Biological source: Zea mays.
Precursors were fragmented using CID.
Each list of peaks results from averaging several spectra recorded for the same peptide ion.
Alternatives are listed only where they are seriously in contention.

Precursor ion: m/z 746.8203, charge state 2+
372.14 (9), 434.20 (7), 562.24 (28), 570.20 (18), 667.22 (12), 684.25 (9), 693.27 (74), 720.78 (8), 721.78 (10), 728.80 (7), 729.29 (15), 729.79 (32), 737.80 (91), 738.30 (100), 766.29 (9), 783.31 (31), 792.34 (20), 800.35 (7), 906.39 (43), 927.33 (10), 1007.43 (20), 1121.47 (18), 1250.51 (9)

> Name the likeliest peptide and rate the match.
QNENTNVMEEER, very high, 99%

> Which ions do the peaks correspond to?
562.24 -> y4, 693.27 -> y5, 792.34 -> y6, 906.39 -> y7, 1007.43 -> y8, 1121.47 -> y9, 1250.51 -> y10, 372.14 -> b3, 800.35 -> b7, 570.20 -> b5-17, 684.25 -> b6-17, 783.31 -> b7-17, 737.80 -> prec-18^2, 738.30 -> prec-17^2